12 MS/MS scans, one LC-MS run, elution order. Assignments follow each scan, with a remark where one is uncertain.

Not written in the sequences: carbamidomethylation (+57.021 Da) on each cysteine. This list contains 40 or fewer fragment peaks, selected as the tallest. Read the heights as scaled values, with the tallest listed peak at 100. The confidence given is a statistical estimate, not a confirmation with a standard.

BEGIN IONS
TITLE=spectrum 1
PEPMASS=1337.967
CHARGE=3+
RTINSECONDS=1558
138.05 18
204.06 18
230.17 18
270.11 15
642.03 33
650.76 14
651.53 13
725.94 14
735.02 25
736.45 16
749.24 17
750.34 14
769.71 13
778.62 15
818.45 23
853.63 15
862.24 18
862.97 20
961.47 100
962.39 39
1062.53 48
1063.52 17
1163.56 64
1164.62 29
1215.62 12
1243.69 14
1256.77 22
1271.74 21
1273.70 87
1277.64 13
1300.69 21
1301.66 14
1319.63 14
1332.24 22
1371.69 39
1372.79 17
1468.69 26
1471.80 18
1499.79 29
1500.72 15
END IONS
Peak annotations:
| m/z | ion |
|---|---|
| 736.45 | y7 |
| 961.47 | y9 |
| 1062.53 | y10 |
| 1163.56 | y11 |
| 1300.69 | y12 |
| 650.76 | y12++ |
| 1468.69 | y14 |
| 735.02 | y14++ |
| 778.62 | y15++ |
| 1256.77 | y25++ |
| 230.17 | b2 |
| 818.45 | b7 |
| 1243.69 | b11 |
| 1499.79 | b13 |
| 1215.62 | a11 |
| 1471.80 | a13 |
| 1371.69 | y13 or b12 |
| 962.39 | y9 isotope |
| 1063.52 | y10 isotope |
| 1164.62 | y11 isotope |
| 1301.66 | y12 isotope |
| 1500.72 | b13 isotope |
Possible identities:
1. TQSEESRPQSLQQPATSTTETPASPAHTTPQTQSTSGR with an M+1 precursor | 90%

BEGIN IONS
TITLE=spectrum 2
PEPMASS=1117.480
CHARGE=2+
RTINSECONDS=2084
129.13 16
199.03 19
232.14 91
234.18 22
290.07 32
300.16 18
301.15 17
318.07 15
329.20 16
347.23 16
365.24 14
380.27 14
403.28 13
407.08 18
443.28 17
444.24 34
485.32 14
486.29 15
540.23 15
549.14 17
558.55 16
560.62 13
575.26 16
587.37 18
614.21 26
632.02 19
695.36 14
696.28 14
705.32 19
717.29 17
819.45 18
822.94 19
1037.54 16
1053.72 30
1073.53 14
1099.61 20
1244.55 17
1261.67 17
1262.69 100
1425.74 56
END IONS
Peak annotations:
| m/z | ion |
|---|---|
| 232.14 | y2 |
| 347.23 | y3 |
| 444.24 | y4 |
| 695.36 | y6 |
| 1037.54 | y9 |
| 1262.69 | y11 |
| 632.02 | y11++ |
| 1425.74 | y12 |
| 407.08 | b4 |
| 329.20 | y3-H2O |
| 540.23 | y5-H2O |
| 1244.55 | y11-H2O |
| 549.14 | b5-H2O |
Possible identities:
1. DM[+15.9949]GSCEIYPQTIQHNPN[+0.9840]GR | 98%

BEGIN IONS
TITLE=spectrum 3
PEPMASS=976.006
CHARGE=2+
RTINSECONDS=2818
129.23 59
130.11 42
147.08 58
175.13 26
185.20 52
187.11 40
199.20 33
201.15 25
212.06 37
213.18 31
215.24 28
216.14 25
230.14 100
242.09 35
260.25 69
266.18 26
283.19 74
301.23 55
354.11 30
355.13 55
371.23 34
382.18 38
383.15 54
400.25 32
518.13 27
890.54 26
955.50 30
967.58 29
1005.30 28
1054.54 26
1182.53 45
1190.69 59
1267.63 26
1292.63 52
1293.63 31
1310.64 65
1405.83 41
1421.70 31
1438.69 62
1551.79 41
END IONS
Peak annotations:
| m/z | ion |
|---|---|
| 147.08 | y1 |
| 260.25 | y2 |
| 955.50 | y8 |
| 1054.54 | y9 |
| 1182.53 | y10 |
| 1310.64 | y11 |
| 1438.69 | y12 |
| 1551.79 | y13 |
| 230.14 | b2 |
| 301.23 | b3 |
| 400.25 | b4 |
| 242.09 | y2-H2O |
| 371.23 | y3-H2O |
| 212.06 | b2-H2O |
| 283.19 | b3-H2O |
| 382.18 | b4-H2O |
| 383.15 | b4-NH3 |
Possible identities:
1. QTAVLQQQVTVNTEELK and a sodium ion in place of a proton (+21.982 Da), position not fixed by the fragments | 90%

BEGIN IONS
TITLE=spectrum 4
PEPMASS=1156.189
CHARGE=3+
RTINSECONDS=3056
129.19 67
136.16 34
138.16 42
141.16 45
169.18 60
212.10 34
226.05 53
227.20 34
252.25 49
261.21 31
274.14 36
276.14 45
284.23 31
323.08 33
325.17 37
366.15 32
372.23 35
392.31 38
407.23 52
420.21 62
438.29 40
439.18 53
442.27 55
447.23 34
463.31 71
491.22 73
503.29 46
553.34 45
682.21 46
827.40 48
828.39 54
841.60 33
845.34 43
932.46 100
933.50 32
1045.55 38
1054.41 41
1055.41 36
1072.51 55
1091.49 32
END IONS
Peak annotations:
| m/z | ion |
|---|---|
| 276.14 | y2 |
| 439.18 | y3 |
| 553.34 | y4 |
| 682.21 | y5 |
| 845.34 | y6 |
| 932.46 | y7 |
| 1045.55 | y8 |
| 226.05 | b3 |
| 136.16 | imm. Y |
| 933.50 | y7 isotope |
Possible identities:
1. GPASDYGPEPTPPGPAAPAGTDTTSQLSYENYEK with an M+1 precursor | 90%

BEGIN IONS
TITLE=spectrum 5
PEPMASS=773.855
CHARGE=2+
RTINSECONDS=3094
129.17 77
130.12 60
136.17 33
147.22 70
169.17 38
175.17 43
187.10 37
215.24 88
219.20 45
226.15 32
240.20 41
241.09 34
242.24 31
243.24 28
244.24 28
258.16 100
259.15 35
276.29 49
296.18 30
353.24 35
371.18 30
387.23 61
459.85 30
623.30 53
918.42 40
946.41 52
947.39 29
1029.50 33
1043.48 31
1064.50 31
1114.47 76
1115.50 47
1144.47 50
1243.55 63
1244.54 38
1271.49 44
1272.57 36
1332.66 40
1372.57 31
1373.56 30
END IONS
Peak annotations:
| m/z | ion |
|---|---|
| 147.22 | y1 |
| 276.29 | y2 |
| 623.30 | y5 |
| 1043.48 | y8 |
| 1144.47 | y9 |
| 1332.66 | y11 |
| 215.24 | b2 |
| 1271.49 | b11 |
| 129.17 | y1-H2O |
| 187.10 | a2 |
| 1272.57 | b11 isotope |
Possible identities:
1. VDSTTCLFPVEEK with a sodium ion in place of a proton (+21.982 Da); the site is not settled | 90%

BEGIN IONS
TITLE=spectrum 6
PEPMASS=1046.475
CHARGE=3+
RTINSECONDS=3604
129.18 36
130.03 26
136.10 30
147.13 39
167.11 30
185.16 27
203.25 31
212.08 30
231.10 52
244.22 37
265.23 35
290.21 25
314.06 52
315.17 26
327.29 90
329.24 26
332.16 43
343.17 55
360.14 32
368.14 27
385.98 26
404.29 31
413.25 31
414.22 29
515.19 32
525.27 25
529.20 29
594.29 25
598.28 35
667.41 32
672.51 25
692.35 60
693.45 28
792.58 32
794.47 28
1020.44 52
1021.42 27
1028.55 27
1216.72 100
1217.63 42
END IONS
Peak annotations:
| m/z | ion |
|---|---|
| 147.13 | y1 |
| 404.29 | y4 |
| 692.35 | y6 |
| 1020.44 | y9 |
| 1216.72 | y11 |
| 231.10 | b2 |
| 332.16 | b3 |
| 594.29 | b5 |
| 794.47 | b7 |
| 129.18 | y1-H2O |
| 136.10 | imm. Y |
| 693.45 | y6 isotope |
| 1217.63 | y11 isotope |
Possible identities:
1. TETYVEANMGLNPSSPNDPVTNICQAADK with an M+1 precursor | 85%

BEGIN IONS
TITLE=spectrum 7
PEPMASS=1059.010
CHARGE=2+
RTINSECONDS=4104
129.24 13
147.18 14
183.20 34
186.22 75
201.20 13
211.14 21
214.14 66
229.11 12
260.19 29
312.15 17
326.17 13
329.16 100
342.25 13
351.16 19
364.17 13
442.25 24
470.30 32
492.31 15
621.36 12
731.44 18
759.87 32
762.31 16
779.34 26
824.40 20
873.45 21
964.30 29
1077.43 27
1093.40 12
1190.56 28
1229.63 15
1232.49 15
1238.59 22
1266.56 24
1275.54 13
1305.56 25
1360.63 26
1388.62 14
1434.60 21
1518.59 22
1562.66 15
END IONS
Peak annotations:
| m/z | ion |
|---|---|
| 147.18 | y1 |
| 260.19 | y2 |
| 470.30 | y4 |
| 1562.66 | y13 |
| 214.14 | b2 |
| 329.16 | b3 |
| 442.25 | b4 |
| 779.34 | b7 |
| 1266.56 | b11 |
| 1518.59 | b13 |
| 759.87 | b13++ |
| 824.40 | b14++ |
| 1190.56 | y10-NH3 |
| 312.15 | b3-NH3 |
| 762.31 | b7-NH3 |
| 186.22 | a2 |
| 1238.59 | a11 |
Possible identities:
1. NVDLLSDMVQEHDEPILK with a sodium ion in place of a proton (+21.982 Da) (unlocalised) | 90%

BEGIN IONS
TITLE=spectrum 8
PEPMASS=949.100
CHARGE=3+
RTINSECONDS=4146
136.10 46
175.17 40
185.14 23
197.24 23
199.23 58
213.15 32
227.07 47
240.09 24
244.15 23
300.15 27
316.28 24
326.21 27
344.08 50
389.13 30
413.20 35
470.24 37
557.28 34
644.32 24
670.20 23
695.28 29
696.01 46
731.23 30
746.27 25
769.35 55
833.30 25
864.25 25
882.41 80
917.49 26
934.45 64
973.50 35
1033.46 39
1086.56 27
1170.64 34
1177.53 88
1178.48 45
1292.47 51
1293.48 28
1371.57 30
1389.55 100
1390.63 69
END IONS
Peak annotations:
| m/z | ion |
|---|---|
| 175.17 | y1 |
| 644.32 | y6 |
| 731.23 | y7 |
| 973.50 | y10 |
| 1177.53 | y12 |
| 1292.47 | y13 |
| 1389.55 | y14 |
| 695.28 | y14++ |
| 185.14 | b2 |
| 413.20 | b4 |
| 769.35 | b8 |
| 864.25 | b9-H2O |
| 882.41 | b9 or y17++ |
| 1371.57 | y14-H2O or y27-NH3++ |
| 1178.48 | y12 isotope |
| 1293.48 | y13 isotope |
| 1390.63 | y14 isotope |
Possible identities:
1. SPLDPDSGLLSCTLPN[+0.9840]GFGGQSGPEGER | 90%

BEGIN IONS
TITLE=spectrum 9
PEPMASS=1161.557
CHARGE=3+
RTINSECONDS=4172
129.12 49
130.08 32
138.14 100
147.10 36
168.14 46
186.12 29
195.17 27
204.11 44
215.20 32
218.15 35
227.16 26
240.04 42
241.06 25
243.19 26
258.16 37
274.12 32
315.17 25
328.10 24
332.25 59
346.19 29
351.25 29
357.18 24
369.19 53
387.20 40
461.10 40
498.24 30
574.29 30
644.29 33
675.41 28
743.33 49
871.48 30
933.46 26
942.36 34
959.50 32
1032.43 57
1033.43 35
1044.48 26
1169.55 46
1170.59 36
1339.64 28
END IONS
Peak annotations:
| m/z | ion |
|---|---|
| 147.10 | y1 |
| 218.15 | y2 |
| 332.25 | y3 |
| 461.10 | y4 |
| 574.29 | y5 |
| 675.41 | y6 |
| 1032.43 | y9 |
| 1169.55 | y10 |
| 1339.64 | y12 |
| 258.16 | b2 |
| 387.20 | b3 |
| 644.29 | b5 |
| 743.33 | b6 |
| 871.48 | b7 |
| 942.36 | b8 |
| 129.12 | y1-H2O |
| 315.17 | y3-NH3 |
| 369.19 | b3-H2O |
| 498.24 | b4-NH3 |
| 1033.43 | y9 isotope |
| 1170.59 | y10 isotope |
Possible identities:
1. KEEQEVQATLESEEVDLNAGLHGNWTLENAK with an M+1 precursor | 45%
2. KEEQEVQATLESEEVDLN[+0.9840]AGLHGNWTLENAK | 25%

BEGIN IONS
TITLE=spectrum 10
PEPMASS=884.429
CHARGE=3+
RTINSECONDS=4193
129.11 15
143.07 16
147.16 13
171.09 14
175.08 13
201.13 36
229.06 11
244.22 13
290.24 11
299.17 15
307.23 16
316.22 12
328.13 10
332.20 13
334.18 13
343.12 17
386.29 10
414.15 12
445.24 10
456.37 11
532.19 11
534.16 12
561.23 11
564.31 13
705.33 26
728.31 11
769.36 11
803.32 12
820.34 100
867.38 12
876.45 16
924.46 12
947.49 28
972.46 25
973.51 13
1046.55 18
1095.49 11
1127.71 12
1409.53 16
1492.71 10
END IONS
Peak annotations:
| m/z | ion |
|---|---|
| 147.16 | y1 |
| 332.20 | y3 |
| 445.24 | y4 |
| 532.19 | y5 |
| 876.45 | y8 |
| 947.49 | y9 |
| 1046.55 | y10 |
| 820.34 | y16++ |
| 1127.71 | y22++ |
| 171.09 | b2 |
| 299.17 | b3 |
| 1492.71 | b15 |
| 803.32 | b16++ |
| 129.11 | y1-H2O |
| 143.07 | a2 |
| 1095.49 | b22-H2O++ or b22-NH3++ |
Possible identities:
1. GLQVDLQSDGAAAEDIVASEQSLGQK with a sodium ion in place of a proton (+21.982 Da) (unlocalised) | 40%

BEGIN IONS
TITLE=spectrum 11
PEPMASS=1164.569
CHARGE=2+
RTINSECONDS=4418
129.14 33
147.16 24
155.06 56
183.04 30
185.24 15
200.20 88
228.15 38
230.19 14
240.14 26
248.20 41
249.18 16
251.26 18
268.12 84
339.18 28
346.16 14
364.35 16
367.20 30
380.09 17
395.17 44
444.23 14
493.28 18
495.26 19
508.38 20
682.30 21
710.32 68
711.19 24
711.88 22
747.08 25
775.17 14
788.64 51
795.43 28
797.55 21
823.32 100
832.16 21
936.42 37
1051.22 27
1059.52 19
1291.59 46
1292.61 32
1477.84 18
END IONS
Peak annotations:
| m/z | ion |
|---|---|
| 147.16 | y1 |
| 248.20 | y2 |
| 395.17 | y3 |
| 508.38 | y4 |
| 1291.59 | y11 |
| 1477.84 | y13 |
| 1051.22 | y19++ |
| 228.15 | b2 |
| 495.26 | b5 |
| 129.14 | y1-H2O |
| 230.19 | y2-H2O |
| 364.35 | b4-H2O |
| 200.20 | a2 |
| 1292.61 | y11 isotope |
Possible identities:
1. NLPGLVQEGEPFSEEATLFTK with a sodium ion in place of a proton (+21.982 Da); the site is not settled | 40%

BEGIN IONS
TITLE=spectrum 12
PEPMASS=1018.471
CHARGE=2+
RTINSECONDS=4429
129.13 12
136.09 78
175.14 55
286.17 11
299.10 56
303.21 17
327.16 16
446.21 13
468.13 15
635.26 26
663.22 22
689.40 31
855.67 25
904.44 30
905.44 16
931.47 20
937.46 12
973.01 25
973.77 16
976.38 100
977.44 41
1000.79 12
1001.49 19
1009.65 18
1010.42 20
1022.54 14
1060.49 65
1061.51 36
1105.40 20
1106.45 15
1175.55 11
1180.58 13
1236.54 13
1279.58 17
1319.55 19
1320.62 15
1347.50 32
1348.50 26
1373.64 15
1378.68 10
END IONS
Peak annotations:
| m/z | ion |
|---|---|
| 175.14 | y1 |
| 303.21 | y2 |
| 689.40 | y5 |
| 931.47 | y7 |
| 1060.49 | y8 |
| 1175.55 | y9 |
| 1373.64 | y11 |
| 855.67 | y15++ |
| 327.16 | b2 |
| 663.22 | b6 |
| 976.38 | b9 |
| 1105.40 | b10 |
| 1347.50 | b12 |
| 286.17 | y2-NH3 |
| 446.21 | y3-NH3 |
| 299.10 | a2 |
| 635.26 | a6 |
| 1319.55 | a12 |
| 1009.65 | prec-H2O++ |
| 1010.42 | prec-NH3++ |
| 977.44 | b9 isotope |
| 1061.51 | y8 isotope |
| 1106.45 | b10 isotope |
| 1348.50 | b12 isotope |
Possible identities:
1. YYGGAEVVDEIELLCQR with a sodium ion in place of a proton (+21.982 Da) (unlocalised) | 90%

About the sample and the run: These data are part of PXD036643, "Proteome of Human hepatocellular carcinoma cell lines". The sample comes from Homo sapiens. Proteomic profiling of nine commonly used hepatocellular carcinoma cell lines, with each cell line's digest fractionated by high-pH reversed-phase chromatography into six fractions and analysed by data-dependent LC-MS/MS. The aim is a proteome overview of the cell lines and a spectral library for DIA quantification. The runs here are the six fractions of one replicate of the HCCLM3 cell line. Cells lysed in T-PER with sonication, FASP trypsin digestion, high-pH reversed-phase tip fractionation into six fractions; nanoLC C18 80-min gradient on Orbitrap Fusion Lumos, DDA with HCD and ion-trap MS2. Sample details: run type: fraction series; strain: HCCLM3; material: cultured cells; health: hepatocellular carcinoma; medium: DMEM with 10% fetal bovine serum; extract: whole-cell lysate tryptic peptides, high-pH reversed-phase fractionated; fraction: 3. The peptides result from digestion with trypsin. Fragmentation used: HCD. The fragment scans are low resolution (about ±0.5 m/z).